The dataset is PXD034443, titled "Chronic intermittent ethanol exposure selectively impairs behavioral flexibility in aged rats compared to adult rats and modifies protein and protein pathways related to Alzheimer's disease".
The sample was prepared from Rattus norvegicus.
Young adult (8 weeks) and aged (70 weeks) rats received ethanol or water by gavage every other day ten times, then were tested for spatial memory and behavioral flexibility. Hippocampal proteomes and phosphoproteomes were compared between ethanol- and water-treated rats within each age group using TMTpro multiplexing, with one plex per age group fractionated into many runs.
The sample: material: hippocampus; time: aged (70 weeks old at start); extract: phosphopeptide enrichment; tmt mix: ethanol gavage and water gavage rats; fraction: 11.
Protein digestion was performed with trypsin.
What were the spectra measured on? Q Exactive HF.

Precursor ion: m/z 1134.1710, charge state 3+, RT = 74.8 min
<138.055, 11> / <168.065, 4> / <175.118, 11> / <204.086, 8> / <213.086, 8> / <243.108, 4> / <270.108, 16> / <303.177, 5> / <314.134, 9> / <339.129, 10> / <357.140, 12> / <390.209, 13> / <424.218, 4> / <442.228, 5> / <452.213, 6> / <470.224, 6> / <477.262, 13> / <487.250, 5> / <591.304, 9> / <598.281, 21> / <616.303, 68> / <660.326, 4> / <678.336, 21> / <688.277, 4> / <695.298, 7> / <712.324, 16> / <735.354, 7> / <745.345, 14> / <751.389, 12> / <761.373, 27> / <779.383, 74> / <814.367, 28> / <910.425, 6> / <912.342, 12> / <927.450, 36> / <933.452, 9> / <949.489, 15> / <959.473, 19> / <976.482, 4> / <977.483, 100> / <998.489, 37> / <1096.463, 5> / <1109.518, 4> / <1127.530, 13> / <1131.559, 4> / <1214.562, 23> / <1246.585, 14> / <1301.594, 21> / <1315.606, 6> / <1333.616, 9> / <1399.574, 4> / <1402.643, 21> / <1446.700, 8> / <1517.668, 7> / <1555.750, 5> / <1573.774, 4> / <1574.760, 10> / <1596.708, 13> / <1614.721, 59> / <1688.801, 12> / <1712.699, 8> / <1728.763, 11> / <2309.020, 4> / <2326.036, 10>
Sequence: (+304.21)-GDGGSTPTPGDSLQNPDTSSEALS(+79.97)EPESQR, firm
Modified residues: a TMTpro tag on the N-terminus and phosphorylation on S24
Chemical formula: C128[13C]7H216N37[15N]2O61P
Theoretical neutral mass: 3399.4912 Da
Precursor error: -0.0 ppm
Intensity explained: 86%
Backbone bonds with an ion: 19 of 29
Protein match: Mitoguardin 2 (Miga2, A6JTY1)
Position in protein: 201-230
Precursor neutral mass: 3399.491 Da
Order taken from the database: G1-D2, P7-T8, P9-G10, P16-T18, S19-E21, A22-L23, P26-E27
Annotated peaks: {"y1": 175.118, "y2": 303.177, "y3": 390.209, "y5": 616.303, "y6": 745.345, "y7": 912.342, "y9": 1096.463, "y12": 1399.574, "y15": 1712.699, "b2": 477.262, "b4": 591.304, "b5": 678.336, "b6": 779.383, "b8": 977.483, "b10": 1131.559, "b11": 1246.585, "b12": 1333.616, "b13": 1446.700, "b14": 1574.760, "b15": 1688.801, "y7-H3PO4": 814.367, "y8-H3PO4": 927.450, "y9-H3PO4": 998.489, "y10-H3PO4": 1127.530, "y11-H3PO4": 1214.562, "y12-H3PO4": 1301.594, "y13-H3PO4": 1402.643, "y14-H3PO4": 1517.668, "y15-H3PO4": 1614.721, "y16-H3PO4": 1728.763, "y22-H3PO4": 2326.036, "b5-H2O": 660.326, "b6-H2O": 761.373, "b8-H2O": 959.473, "b12-H2O": 1315.606, "a6": 751.389, "a8": 949.489, "internal PD": 213.086, "internal QN": 243.108, "internal PGD": 270.108, "internal PDT": 314.134, "internal PGDS": 357.140, "internal PGDSL": 470.224, "internal PGDSLQ": 598.281}